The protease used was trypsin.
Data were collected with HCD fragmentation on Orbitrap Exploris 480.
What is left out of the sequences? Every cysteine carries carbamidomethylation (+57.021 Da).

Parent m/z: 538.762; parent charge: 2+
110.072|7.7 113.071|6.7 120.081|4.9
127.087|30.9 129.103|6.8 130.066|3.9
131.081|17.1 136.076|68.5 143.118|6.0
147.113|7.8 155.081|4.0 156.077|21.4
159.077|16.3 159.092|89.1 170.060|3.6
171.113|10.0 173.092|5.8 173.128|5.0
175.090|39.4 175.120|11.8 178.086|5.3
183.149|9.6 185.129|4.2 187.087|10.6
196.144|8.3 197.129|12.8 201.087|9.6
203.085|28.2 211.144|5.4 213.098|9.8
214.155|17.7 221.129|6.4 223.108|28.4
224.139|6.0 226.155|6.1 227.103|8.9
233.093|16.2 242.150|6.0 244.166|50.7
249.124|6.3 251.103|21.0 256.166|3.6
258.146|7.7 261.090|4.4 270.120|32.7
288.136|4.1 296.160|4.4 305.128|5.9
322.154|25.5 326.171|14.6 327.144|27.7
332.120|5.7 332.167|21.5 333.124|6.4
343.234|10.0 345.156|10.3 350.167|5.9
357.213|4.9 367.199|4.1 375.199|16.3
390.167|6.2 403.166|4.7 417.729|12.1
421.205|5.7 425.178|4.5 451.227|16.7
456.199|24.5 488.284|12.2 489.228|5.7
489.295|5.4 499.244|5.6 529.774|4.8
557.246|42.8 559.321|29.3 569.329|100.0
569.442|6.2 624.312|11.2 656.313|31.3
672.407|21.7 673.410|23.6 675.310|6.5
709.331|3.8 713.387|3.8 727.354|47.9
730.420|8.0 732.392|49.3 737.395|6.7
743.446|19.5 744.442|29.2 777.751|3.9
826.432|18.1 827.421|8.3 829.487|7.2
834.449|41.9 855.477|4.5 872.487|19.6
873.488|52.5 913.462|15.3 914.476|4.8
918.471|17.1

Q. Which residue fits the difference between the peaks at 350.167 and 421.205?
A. Peak-to-peak difference 71.038; matches alanine (A), residue mass 71.037.

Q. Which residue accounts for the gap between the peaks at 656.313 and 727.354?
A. Gap 71.041: alanine (A), residue mass 71.037.

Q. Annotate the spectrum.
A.
m/z 156.08: y1 +H
m/z 213.10: y2 +G
m/z 270.12: y3 +G
m/z 456.20: y4 +W
m/z 557.25: y5 +T
m/z 656.31: y6 +V
m/z 727.35: y7 +A
m/z 826.43: y8 +V
m/z 913.46: y9 +S
m/z 251.10: b2 +YS
m/z 350.17: b3 +V
m/z 421.21: b4 +A
m/z 709.33: y7-H2O
m/z 233.09: b2-H2O
m/z 223.11: a2
m/z 258.15: internal SVA
m/z 327.14: internal TWG-H2O
m/z 345.16: internal TWG
m/z 357.21: internal SVAV
m/z 110.07: immonium H
m/z 136.08: immonium Y
m/z 159.09: immonium W

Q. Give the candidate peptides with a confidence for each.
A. YSVAVTWGGH 99%

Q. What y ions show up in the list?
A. y1, y2, y3, y4, y5, y6, y7, y8 and y9.